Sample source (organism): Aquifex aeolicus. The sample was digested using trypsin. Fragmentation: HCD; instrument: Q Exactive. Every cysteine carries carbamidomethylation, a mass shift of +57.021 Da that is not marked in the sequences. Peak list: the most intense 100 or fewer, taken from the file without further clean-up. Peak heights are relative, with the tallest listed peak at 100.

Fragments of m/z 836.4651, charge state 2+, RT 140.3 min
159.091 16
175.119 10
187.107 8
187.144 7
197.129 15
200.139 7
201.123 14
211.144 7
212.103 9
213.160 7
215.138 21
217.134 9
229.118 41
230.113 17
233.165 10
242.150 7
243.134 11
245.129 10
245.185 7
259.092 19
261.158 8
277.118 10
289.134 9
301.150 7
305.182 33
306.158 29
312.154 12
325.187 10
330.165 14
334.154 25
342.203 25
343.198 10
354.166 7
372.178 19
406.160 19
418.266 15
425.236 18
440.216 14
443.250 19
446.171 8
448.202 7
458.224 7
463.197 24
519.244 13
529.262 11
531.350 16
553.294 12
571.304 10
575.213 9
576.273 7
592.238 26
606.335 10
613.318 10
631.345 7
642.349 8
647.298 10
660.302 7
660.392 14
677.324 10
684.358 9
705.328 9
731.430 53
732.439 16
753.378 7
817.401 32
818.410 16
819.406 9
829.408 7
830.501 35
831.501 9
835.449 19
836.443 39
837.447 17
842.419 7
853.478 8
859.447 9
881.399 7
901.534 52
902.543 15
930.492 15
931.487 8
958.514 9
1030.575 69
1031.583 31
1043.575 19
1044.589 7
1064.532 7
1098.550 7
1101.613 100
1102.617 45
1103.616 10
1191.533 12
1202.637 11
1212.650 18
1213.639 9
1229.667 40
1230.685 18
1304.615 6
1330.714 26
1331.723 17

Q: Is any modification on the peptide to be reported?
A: No reportable modification.

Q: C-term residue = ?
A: Lysine [K].

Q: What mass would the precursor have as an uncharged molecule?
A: It is 1670.916 Da, since (m/z − 1.00728) × 2 gives that value.

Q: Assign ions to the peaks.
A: 305.18 -> y3+ +SAK; 418.27 -> y4+ +I; 531.35 -> y5+ +L; 660.39 -> y6+ +E; 731.43 -> y7+ +A; 830.50 -> y8+ +V; 901.53 -> y9+ +A; 1030.58 -> y10+ +E; 1101.61 -> y11+ +A; 1229.67 -> y12+ +Q; 1330.71 -> y13+ +T; 229.12 -> b2+ +LD; 342.20 -> b3+ +L; 443.25 -> b4+ +T; 571.30 -> b5+ +Q; 642.35 -> b6+ +A; 842.42 -> b8+ +EA; 200.14 -> y2-H2O+; 1212.65 -> y12-NH3+; 606.34 -> y12-H2O++; 425.24 -> b4-H2O+; 553.29 -> b5-H2O+; 753.38 -> b7-H2O+; 201.12 -> a2+; 187.14 -> int(LT-CO); 197.13 -> int(LT-H2O); 212.10 -> int(TQ-H2O); 215.14 -> int(LT); 230.11 -> int(TQ); 242.15 -> int(AVA); 243.13 -> int(EL); 301.15 -> int(TQA); 312.15 -> int(DLT-H2O); 325.19 -> int(LTQ-H2O); 330.17 -> int(DLT); 343.20 -> int(LTQ); 458.22 -> int(DLTQ); 732.44 -> y7+ 13C; 831.50 -> y8+ 13C; 902.54 -> y9+ 13C; 1031.58 -> y10+ 13C; 1102.62 -> y11+ 13C; 1103.62 -> y11+ 13C2; 1331.72 -> y13+ 13C

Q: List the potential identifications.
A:
1. LDLTQAEAVAELISAK (prob. 0.99)
Likely also present: AELEETHAYFIPFVDIADGQLK [z=3] - 631.35 -> y6+; 859.45 -> y8+; 881.40 -> b8+; 958.51 -> y9+; 1191.53 -> b10+; 1202.64 -> y11+; 1304.62 -> b11+